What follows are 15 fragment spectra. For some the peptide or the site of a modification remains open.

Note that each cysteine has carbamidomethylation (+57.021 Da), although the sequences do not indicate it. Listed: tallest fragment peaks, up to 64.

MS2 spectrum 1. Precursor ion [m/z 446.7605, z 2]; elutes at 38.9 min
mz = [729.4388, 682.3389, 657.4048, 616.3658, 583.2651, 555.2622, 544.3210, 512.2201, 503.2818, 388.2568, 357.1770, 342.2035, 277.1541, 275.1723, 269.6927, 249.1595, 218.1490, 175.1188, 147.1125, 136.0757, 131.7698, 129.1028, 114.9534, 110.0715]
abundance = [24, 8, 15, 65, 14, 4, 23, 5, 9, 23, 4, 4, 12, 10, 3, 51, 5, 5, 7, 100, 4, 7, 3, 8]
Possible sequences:
- YLLDIGAK, probability 0.99
Monoisotopic mass: 891.5066 Da
Observed mass: 891.506 Da
Order not fixed by the main ion series: Y1-L2
Explained peaks: y1-H2O 129.1028; imm(Y) 136.0757; y1 147.1125; y2 218.1490; a2 249.1595; y3 275.1723; b2 277.1541; internal LLD 342.2035; internal DIGA 357.1770; y4 388.2568; y5 503.2818; y6 616.3658

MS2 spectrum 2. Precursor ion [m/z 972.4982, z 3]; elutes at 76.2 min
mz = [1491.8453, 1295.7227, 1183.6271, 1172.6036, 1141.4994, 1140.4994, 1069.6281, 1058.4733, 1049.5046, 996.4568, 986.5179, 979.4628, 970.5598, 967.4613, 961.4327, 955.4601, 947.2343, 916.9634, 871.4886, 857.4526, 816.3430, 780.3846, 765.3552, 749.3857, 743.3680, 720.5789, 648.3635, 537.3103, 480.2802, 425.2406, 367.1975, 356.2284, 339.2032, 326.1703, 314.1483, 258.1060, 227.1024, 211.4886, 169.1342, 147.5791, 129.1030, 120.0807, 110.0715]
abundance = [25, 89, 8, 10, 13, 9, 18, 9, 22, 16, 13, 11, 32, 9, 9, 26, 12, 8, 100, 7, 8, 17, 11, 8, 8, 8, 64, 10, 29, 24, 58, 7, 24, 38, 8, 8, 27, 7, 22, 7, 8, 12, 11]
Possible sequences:
- [-17.0265]-QAALLGNEDTAVEEPVPEVVPVQVETAK, probability 0.90
Monoisotopic mass: 2914.4811 Da
Observed mass: 2914.473 Da
Order not fixed by the main ion series: Q1-L4, N7-E8, D9-T10, A11-E14, P15-V16, P17-E18, P21-K28
Explained peaks: y1-H2O 129.1030; internal EP 227.1024; internal EPV 326.1703; a4 339.2032; b4 367.1975; internal VPEV 425.2406; b5 480.2802; b6 537.3103; y12++ 648.3635; b8 780.3846; y8 871.4886; y9 970.5598; b10 996.4568; b11-H2O 1049.5046; y10 1069.6281; y12 1295.7227; y14 1491.8453

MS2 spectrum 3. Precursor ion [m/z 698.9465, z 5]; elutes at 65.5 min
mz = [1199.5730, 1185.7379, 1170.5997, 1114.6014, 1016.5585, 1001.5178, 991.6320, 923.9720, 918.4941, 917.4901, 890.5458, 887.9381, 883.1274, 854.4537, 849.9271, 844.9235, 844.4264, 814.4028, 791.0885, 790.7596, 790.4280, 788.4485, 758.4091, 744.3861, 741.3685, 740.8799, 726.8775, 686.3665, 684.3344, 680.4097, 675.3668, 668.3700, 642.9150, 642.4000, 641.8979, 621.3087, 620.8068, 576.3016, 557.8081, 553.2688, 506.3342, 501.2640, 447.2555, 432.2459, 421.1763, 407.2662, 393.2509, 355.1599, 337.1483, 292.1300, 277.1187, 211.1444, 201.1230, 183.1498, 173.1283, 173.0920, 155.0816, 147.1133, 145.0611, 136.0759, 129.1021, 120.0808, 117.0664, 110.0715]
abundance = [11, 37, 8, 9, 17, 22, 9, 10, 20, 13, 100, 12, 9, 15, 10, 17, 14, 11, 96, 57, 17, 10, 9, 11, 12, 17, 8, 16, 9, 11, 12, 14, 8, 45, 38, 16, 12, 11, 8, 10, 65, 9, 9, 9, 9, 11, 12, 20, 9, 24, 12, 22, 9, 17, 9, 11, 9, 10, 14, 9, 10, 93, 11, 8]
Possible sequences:
- EATAVAWHPVHEGLFASGGSDGSLLFWHVGVEK, probability 0.90
Monoisotopic mass: 3489.7106 Da
Observed mass: 3489.696 Da
Order not fixed by the main ion series: E1-H11, E12-A16, G18-D21, G22-L24, H28-V29, G30-E32
Explained peaks: imm(H) 110.0715; imm(F) 120.0808; y1-H2O 129.1021; y1 147.1133; a2 173.0920; b4-H2O 355.1599; y4 432.2459; y8++ 501.2640; y9++ 557.8081; y6 668.3700; b13-H2O++ 684.3344; y12++ 686.3665; b14-H2O++ 740.8799; b15-H2O++ 814.4028; y16++ 844.4264; y16++ 13C 844.9235; b16-H2O++ 849.9271; y7 854.4537; y17++ 887.9381; y8 1001.5178; y9 1114.6014; b11 1199.5730

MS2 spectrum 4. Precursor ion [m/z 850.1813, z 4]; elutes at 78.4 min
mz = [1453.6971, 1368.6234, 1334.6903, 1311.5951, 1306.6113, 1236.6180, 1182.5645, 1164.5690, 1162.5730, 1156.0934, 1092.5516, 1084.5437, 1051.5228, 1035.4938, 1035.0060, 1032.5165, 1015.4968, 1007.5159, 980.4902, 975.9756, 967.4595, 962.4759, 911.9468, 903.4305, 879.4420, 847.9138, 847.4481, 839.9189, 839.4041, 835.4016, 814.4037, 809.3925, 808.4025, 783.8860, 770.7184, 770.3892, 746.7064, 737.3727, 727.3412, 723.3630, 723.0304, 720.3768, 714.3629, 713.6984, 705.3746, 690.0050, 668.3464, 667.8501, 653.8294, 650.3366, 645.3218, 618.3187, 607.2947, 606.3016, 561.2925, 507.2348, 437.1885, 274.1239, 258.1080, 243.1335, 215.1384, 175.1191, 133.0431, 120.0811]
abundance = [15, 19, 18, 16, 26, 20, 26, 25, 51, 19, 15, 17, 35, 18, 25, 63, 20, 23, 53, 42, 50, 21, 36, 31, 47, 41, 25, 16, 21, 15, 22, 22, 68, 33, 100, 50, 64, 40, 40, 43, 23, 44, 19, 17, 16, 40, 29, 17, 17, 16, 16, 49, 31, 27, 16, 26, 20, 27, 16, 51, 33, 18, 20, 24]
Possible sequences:
- LELCAVHALNNVLQQQLFSQEAADEICKR, probability 0.99
Monoisotopic mass: 3396.6918 Da
Observed mass: 3396.696 Da
Order not fixed by the main ion series: L1-E2, L3-N10, S19-E21, A22-D24, E25-K28
Explained peaks: imm(F) 120.0811; imm(C(cam)) 133.0431; y1 175.1191; a2 215.1384; b2 243.1335; internal AAD 258.1080; b10++ 561.2925; b11++ 618.3187; b12++ 667.8501; b6-H2O 668.3464; y5 705.3746; y12++ 727.3412; y13++ 783.8860; y14-NH3++ 839.4041; y14++ 847.9138; y15-NH3++ 903.4305; y15++ 911.9468; y8 962.4759; y16-NH3++ 967.4595; y16++ 975.9756; y17++ 1032.5165; y11 1306.6113; b12 1334.6903; y12 1453.6971

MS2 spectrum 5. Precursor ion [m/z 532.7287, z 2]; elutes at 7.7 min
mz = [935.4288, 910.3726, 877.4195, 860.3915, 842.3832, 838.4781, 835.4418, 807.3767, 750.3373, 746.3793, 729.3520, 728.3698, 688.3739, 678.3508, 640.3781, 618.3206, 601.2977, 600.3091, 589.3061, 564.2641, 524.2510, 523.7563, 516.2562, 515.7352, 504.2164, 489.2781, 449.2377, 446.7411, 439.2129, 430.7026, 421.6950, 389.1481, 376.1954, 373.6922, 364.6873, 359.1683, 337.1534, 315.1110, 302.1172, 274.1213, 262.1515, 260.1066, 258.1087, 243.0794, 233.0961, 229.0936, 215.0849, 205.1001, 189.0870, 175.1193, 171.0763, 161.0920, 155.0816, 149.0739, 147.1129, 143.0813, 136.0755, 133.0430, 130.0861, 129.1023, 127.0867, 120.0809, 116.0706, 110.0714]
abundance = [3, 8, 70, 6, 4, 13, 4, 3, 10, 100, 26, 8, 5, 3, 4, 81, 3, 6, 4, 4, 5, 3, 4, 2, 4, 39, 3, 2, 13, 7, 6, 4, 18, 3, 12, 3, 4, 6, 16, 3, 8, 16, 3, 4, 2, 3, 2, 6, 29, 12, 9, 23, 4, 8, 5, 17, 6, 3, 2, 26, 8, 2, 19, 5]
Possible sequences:
- GPCWDQSSK, probability 0.90
Monoisotopic mass: 1063.4393 Da
Observed mass: 1063.443 Da
Order not fixed by the main ion series: Q6-S8
Explained peaks: a2 127.0867; y1-H2O 129.1023; y1-NH3 130.0861; imm(C(cam)) 133.0430; y1 147.1129; b2 155.0816; y5-NH3++ 274.1213; b3 315.1110; y4 449.2377; y8++ 504.2164; y5 564.2641; y6 750.3373; y7 910.3726

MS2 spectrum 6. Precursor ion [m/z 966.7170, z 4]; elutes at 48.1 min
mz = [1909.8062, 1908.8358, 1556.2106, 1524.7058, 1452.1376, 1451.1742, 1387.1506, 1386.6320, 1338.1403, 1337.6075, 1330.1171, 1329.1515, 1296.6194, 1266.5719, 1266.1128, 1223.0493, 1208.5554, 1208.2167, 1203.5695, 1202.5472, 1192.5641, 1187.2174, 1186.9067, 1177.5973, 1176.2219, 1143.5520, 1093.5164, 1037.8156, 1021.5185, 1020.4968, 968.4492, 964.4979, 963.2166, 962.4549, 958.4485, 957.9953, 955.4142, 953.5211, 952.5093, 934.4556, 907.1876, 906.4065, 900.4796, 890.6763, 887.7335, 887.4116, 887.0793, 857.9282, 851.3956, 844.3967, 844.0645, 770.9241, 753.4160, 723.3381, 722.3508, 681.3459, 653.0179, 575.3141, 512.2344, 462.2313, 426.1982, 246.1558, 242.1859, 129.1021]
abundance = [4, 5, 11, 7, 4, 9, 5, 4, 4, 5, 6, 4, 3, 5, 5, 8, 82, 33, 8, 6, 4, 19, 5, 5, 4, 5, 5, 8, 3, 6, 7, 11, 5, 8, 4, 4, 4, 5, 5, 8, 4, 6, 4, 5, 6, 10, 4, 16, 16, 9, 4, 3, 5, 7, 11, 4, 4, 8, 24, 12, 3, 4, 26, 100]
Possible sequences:
- LKPGEIDPNPETKPARPDPIDMDEDELEM[+15.9949]LSEAR, probability 0.90
Monoisotopic mass: 3862.8241 Da
Observed mass: 3862.839 Da
Order not fixed by the main ion series: L1-K2, P3-D7, P8-N9, P10-K13, P14-D18, P19-D23, E26-L27, S31-E32, A33-R34
Explained peaks: b2 242.1859; y2 246.1558; y7++ 426.1982; y4 462.2313; internal PGEID 512.2344; y5 575.3141; y6 722.3508; b7 753.4160; y7 851.3956; y8-CH4SO 900.4796; parent-NH3++++ 962.4549; b9 964.4979; y27+++ 1037.8156; y9 1093.5164; y32+++ 1208.2167; y10 1208.5554; y21++ 1223.0493; y11 1337.6075; y27++ 1556.2106; y16 1908.8358

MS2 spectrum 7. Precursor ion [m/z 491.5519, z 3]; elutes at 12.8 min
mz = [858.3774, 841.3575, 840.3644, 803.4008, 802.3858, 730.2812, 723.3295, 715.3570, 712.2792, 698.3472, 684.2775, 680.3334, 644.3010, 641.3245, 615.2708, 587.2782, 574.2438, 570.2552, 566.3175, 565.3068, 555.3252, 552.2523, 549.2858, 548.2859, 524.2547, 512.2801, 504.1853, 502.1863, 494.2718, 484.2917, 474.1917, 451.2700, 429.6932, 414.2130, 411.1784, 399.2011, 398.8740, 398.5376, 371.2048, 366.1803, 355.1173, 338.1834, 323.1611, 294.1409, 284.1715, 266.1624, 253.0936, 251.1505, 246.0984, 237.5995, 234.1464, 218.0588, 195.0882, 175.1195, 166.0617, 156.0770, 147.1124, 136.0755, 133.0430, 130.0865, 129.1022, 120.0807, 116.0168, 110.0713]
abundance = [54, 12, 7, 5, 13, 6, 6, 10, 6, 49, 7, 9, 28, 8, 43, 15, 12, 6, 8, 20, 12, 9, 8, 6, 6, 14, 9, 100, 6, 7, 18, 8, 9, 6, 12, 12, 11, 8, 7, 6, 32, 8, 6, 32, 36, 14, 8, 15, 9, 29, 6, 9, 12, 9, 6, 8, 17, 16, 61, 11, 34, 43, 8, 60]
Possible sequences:
- HGCFICGELDHK, probability 0.99
Monoisotopic mass: 1471.6337 Da
Observed mass: 1471.634 Da
Order not fixed by the main ion series: H1-G2
Explained peaks: imm(H) 110.0713; imm(F) 120.0807; y1-H2O 129.1022; y1-NH3 130.0865; imm(C(cam)) 133.0430; y1 147.1124; b2 195.0882; internal GC 218.0588; internal DH 253.0936; y2-H2O 266.1624; y2 284.1715; b3 355.1173; y3 399.2011; y7++ 429.6932; a4 474.1917; y4-H2O 494.2718; b4 502.1863; y4 512.2801; a5 587.2782; b5 615.2708; y5 641.3245; y6-H2O 680.3334; y6 698.3472; y7-H2O 840.3644; y7-NH3 841.3575; y7 858.3774

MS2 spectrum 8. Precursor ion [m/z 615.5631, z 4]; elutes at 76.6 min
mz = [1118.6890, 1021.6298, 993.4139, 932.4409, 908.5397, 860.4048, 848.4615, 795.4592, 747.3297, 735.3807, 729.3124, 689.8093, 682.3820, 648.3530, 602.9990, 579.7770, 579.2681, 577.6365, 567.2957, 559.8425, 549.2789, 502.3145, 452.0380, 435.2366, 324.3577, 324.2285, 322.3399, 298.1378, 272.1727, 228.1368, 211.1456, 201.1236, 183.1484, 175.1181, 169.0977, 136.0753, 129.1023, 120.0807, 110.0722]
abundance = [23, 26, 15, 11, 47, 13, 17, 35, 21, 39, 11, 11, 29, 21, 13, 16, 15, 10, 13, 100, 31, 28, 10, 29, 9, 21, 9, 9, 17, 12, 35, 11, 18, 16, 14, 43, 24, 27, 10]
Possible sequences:
- FDHSEIYTYIGSVVISVNPYR, probability 0.90
Monoisotopic mass: 2458.2169 Da
Observed mass: 2458.223 Da
Order not fixed by the main ion series: F1-I6, Y7-T8, Y9-V14, P19-Y20
Explained peaks: imm(H) 110.0722; imm(F) 120.0807; imm(Y) 136.0753; y1 175.1181; y3 435.2366; y4 549.2789; y5 648.3530; b6 729.3124; y6 735.3807; y7 848.4615; b8 993.4139

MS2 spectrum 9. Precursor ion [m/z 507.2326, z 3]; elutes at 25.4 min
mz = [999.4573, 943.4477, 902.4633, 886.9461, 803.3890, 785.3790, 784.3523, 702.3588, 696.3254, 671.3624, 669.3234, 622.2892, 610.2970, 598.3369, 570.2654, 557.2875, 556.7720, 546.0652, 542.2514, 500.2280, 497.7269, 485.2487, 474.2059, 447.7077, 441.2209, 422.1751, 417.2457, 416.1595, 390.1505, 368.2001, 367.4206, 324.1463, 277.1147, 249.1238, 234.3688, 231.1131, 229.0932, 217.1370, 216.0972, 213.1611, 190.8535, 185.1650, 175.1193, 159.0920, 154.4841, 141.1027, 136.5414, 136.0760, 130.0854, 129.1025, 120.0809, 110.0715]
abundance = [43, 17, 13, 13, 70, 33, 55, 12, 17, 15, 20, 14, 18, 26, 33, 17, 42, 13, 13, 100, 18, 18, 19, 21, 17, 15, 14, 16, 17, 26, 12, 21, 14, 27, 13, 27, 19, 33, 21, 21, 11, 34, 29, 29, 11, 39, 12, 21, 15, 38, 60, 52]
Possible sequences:
- EFMLSQDVEHER, probability 0.99
Monoisotopic mass: 1518.6773 Da
Observed mass: 1518.676 Da
Order not fixed by the main ion series: E1-F2, S5-Q6, H10-E11
Explained peaks: imm(H) 110.0715; imm(F) 120.0809; y1 175.1193; internal SQ 216.0972; a2 249.1238; b2 277.1147; b3-H2O 390.1505; y3 441.2209; y7-H2O++ 447.7077; y8++ 500.2280; y9++ 556.7720; y4 570.2654; y10++ 622.2892; y5 669.3234; y6 784.3523; y8 999.4573

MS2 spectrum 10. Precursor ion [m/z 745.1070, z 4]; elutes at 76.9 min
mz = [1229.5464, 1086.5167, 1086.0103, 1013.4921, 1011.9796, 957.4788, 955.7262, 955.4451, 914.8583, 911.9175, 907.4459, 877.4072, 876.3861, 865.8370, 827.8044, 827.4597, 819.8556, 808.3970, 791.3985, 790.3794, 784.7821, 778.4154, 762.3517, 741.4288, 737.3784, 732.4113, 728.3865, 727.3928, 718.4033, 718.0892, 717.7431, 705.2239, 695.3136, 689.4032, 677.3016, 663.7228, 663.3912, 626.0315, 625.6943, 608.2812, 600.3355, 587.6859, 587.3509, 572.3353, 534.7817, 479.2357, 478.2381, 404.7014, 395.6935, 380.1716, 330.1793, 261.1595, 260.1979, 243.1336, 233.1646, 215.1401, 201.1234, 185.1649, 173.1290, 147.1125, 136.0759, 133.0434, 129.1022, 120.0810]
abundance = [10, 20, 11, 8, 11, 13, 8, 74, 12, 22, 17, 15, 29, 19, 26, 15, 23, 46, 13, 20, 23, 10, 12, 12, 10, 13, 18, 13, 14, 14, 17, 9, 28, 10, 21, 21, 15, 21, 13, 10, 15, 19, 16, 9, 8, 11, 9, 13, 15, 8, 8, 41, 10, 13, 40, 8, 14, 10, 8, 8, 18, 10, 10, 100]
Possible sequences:
- HNQVESIFLSAIDMYGHQFCPENLK, probability 0.99
Monoisotopic mass: 2976.3898 Da
Observed mass: 2976.399 Da
Order not fixed by the main ion series: H1-Q3, M14-Q18, F19-C20, P21-N23
Explained peaks: imm(F) 120.0810; y1-H2O 129.1022; imm(C(cam)) 133.0434; imm(Y) 136.0759; y1 147.1125; internal SI-CO 173.1290; internal SI 201.1234; internal IF-CO 233.1646; y2 260.1979; internal IF 261.1595; b3 380.1716; b7-H2O++ 395.6935; b7++ 404.7014; b8++ 478.2381; b4 479.2357; b9++ 534.7817; y5 600.3355; b5 608.2812; b6-H2O 677.3016; b6 695.3136; y12++ 762.3517; b7-H2O 790.3794; b7 808.3970; y13++ 819.8556; y14++ 876.3861; y7 907.4459; y15++ 911.9175; y17++ 1011.9796; b21-NH3++ 1229.5464

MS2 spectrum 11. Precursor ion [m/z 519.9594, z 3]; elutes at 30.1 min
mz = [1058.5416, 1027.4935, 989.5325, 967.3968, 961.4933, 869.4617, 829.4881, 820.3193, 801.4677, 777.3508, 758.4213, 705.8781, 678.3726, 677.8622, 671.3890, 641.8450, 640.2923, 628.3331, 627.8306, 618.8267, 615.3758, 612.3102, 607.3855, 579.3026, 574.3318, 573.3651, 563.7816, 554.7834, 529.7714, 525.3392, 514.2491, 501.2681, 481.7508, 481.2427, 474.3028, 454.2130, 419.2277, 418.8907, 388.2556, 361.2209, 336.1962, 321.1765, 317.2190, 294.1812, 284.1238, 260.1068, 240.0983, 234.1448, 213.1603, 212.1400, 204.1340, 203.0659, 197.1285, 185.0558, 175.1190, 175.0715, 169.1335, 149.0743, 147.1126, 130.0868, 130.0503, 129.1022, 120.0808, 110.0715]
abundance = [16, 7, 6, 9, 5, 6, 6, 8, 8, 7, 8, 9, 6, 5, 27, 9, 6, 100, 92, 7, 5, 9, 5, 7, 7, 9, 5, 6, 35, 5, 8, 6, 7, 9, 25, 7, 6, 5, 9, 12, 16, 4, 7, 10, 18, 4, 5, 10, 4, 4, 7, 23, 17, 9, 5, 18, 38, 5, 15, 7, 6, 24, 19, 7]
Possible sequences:
- KLVTTEQSPWALGK, probability 0.90
Monoisotopic mass: 1556.8562 Da
Observed mass: 1556.856 Da
Order not fixed by the main ion series: K1-Q7
Explained peaks: y1-H2O 129.1022; y1-NH3 130.0868; y1 147.1126; y2 204.1340; y3 317.2190; y6++ 336.1962; y4 388.2556; b5-H2O 525.3392; y5 574.3318; y6 671.3890; b12++ 677.8622; y7 758.4213; b8-H2O 869.4617

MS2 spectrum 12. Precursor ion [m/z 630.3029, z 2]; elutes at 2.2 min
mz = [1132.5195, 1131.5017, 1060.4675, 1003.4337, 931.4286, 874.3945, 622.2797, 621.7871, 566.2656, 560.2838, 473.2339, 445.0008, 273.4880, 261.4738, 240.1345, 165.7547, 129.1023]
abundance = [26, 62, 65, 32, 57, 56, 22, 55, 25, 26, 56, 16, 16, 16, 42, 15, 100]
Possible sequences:
- KAEGGGAEEGAGAR, probability 0.90
Monoisotopic mass: 1258.5902 Da
Observed mass: 1258.591 Da
Order not fixed by the main ion series: G5-E8, E9-R14
Explained peaks: y6 560.2838; y13++ 566.2656; parent-NH3++ 621.7871; y10 874.3945; y11 931.4286; y12 1060.4675; y13 1131.5017

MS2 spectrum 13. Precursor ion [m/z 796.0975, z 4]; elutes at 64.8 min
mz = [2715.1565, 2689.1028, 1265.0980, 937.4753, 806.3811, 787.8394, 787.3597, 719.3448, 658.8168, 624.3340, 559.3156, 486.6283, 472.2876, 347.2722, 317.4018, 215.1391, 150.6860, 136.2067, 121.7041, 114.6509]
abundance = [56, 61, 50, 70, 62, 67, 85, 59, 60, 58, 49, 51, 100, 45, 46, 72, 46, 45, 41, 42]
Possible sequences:
- EIPIQDVAIQDFTCDDGNDDNSCSPLSR, probability 0.60
Observed mass: 3180.361 Da
Explained peaks: a2 215.1391; y4 472.2876; y5 559.3156; internal PIQDVA 624.3340; y6 719.3448; y7 806.3811

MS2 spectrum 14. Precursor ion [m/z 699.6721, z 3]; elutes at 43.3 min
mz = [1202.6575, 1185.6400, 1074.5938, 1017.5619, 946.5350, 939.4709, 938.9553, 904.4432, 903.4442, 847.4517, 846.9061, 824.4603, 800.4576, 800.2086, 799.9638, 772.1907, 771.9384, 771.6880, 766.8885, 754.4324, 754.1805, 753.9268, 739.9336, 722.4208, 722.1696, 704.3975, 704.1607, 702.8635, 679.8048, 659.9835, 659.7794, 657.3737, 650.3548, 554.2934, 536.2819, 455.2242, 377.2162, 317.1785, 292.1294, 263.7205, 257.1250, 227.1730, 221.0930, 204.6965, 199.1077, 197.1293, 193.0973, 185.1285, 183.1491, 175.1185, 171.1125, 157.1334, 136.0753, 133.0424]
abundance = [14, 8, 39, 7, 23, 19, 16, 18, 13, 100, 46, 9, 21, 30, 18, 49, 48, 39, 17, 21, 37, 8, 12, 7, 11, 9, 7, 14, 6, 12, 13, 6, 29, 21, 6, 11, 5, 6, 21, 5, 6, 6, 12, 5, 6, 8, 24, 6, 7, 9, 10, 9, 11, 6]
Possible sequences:
- GYAICQTTRPLSWVECR, probability 0.90
Monoisotopic mass: 2095.9932 Da
Observed mass: 2095.994 Da
Order not fixed by the main ion series: G1-Y2, T7-C16
Explained peaks: imm(C(cam)) 133.0424; imm(Y) 136.0753; y1 175.1185; a2 193.0973; b2 221.0930; b3 292.1294; y11++ 702.8635; y12++ 766.8885; y13++ 846.9061; y14++ 903.4442; y15++ 938.9553

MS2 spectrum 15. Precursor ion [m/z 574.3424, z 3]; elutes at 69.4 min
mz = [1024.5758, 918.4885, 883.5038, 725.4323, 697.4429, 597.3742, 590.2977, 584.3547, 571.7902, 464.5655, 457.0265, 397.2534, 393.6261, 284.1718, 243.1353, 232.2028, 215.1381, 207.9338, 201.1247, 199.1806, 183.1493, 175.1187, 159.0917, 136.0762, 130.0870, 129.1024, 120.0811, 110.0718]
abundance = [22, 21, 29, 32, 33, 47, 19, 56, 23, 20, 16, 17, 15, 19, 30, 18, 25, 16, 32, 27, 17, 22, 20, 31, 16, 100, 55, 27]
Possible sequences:
- KWVGILEGLQSILHK, probability 0.99
Monoisotopic mass: 1720.0036 Da
Observed mass: 1720.005 Da
Order not fixed by the main ion series: K1-I5, E7-G8, S11-I12, H14-K15
Explained peaks: imm(H) 110.0718; y1-H2O 129.1024; y1-NH3 130.0870; imm(W) 159.0917; y2 284.1718; y3 397.2534; b5 584.3547; y5 597.3742; b6 697.4429; y6 725.4323; b8 883.5038; y9 1024.5758

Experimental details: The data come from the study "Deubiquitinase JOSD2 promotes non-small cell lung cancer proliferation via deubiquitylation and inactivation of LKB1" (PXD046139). Species: Homo sapiens. The study asks how the deubiquitinase JOSD2 promotes non-small cell lung cancer growth, and it identifies LKB1 as a substrate whose kinase activity JOSD2 suppresses. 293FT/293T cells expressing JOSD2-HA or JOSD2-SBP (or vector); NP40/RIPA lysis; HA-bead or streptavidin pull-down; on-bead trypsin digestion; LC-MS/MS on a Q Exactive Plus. Sample details: material: cell lysate affinity pull-down. Digestion: trypsin. Measured on Q Exactive Plus (HCD).